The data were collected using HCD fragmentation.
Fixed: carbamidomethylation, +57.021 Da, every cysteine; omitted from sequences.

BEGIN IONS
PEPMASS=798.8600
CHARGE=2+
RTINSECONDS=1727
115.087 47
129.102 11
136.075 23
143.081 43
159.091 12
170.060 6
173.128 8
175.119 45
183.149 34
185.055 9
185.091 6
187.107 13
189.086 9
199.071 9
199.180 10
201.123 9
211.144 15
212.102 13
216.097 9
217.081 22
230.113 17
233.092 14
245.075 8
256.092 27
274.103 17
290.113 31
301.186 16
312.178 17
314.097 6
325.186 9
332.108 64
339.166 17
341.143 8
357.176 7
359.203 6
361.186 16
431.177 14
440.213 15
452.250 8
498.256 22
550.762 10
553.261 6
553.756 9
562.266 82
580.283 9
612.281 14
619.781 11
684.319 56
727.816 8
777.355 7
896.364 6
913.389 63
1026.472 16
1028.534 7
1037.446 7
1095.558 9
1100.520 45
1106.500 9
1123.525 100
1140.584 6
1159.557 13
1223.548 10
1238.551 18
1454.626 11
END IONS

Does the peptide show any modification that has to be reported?
Yes. Present: carbamylation on the N-terminus.

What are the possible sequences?
[Carbamyl]-VSEDPINDGEWHR, probability 90%

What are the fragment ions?
1123.53 -> y9; 562.27 -> y9 2+; 332.11 -> SED internal; 913.39 -> b8; 684.32 -> b6; 115.09 -> a1; 175.12 -> y1; 143.08 -> b1; 183.15 -> PI-CO internal; 217.08 -> SE internal; 498.26 -> y3; 1238.55 -> y10; 312.18 -> y2; 230.11 -> b2; 1026.47 -> y8; 211.14 -> PI internal; 440.21 -> DPIN internal; 212.10 -> b2-H2O; 159.09 -> imm W; 1454.63 -> y12; 619.78 -> y10 2+; 553.76 -> y9-NH3 2+; 199.07 -> SE-H2O internal; 325.19 -> PIN internal; 189.09 -> SE-CO internal; 1106.50 -> y9-NH3; 727.82 -> y12 2+; 341.14 -> b3-H2O; 245.08 -> ED internal; 553.26 -> y9-H2O 2+; 314.10 -> SED-H2O internal; 896.36 -> b8-NH3